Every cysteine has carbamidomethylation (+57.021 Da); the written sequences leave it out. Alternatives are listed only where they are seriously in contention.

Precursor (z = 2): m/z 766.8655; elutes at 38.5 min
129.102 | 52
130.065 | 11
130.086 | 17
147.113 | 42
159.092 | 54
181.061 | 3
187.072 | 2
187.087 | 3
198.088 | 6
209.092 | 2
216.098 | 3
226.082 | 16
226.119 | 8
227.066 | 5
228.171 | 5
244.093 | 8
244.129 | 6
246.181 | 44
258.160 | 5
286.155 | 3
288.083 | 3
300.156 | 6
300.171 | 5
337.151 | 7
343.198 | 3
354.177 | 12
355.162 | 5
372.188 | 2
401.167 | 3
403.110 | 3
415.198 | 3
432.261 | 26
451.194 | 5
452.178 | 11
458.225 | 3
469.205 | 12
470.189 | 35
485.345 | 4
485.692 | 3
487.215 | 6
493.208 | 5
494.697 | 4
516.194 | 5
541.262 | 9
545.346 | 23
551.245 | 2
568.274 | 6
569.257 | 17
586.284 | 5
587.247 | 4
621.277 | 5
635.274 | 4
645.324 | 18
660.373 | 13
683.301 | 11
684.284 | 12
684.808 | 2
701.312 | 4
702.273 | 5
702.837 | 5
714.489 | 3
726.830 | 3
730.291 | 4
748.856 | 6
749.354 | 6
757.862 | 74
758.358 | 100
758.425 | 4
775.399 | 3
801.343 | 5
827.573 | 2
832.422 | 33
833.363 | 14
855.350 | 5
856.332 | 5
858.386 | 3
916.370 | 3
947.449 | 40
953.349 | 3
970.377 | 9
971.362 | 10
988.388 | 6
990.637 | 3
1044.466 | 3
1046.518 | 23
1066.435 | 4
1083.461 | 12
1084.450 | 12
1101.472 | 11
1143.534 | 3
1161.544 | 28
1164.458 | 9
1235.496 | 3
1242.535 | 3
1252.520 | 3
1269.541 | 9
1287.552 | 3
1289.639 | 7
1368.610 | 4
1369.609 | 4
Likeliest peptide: QDKDVDGDDLWVK
Estimated probability: 99%
Alternative assignments: none
Calculated monoisotopic mass: 1531.7155 Da
Mass error: +0.6 ppm
Bonds covered: 12 of 12
Source protein: Outer membrane porin (SMUL_0636, A0AA86AJX8)
Precursor neutral mass: 1531.716 Da
Marked peaks: 129.102 y1-H2O, 130.086 y1-NH3, 147.113 y1, 159.092 immonium W, 216.098 a2, 226.082 b2-H2O, 227.066 b2-NH3, 228.171 y2-H2O, 244.093 b2, 244.129 int DK, 246.181 y2, 258.160 int WV-CO, 286.155 int WV, 288.083 int DGD, 300.171 int LW, 343.198 int KDV, 354.177 b3-H2O, 355.162 b3-NH3, 372.188 b3, 401.167 int GDDL, 403.110 int DGDD, 415.198 int DLW, 432.261 y3, 458.225 int DKDV, 469.205 b4-H2O, 470.189 b4-NH3, 485.692 b9-H2O^2, 487.215 b4, 494.697 b9^2, 545.346 y4, 568.274 b5-H2O, 569.257 b5-NH3, 586.284 b5, 635.274 b11-H2O^2, 645.324 y11^2, 660.373 y5, 683.301 b6-H2O, 684.284 b6-NH3, 684.808 b12-H2O^2, 701.312 b6, 702.837 y12^2, 757.862 p-H2O^2, 758.358 p-NH3^2, 775.399 y6, 832.422 y7, 855.350 b8-H2O, 856.332 b8-NH3, 947.449 y8, 970.377 b9-H2O, 971.362 b9-NH3, 988.388 b9, 1046.518 y9, 1083.461 b10-H2O, 1084.450 b10-NH3, 1101.472 b10, 1143.534 y10-H2O, 1161.544 y10, 1269.541 b11-H2O, 1287.552 b11, 1289.639 y11, 1368.610 b12-H2O, 1369.609 b12-H2O 13C
Probably co-isolated: ADLAGCNPGWGCEK, 2+, precursor 767.83. Ions: 187.072 b2, 300.156 b3, 493.208 y4, 833.363 y7, 1164.458 y10, 1235.496 y11

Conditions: Species listed for the study: Sulfurospirillum multivorans and Sulfurospirillum cavolei NBRC 109482. The sample: material: cells; extract: crude extract, short SDS gel cleanup. Proteins were subjected to digestion with trypsin. The peptide ions were fragmented by HCD; the mass spectrometer was Orbitrap Fusion.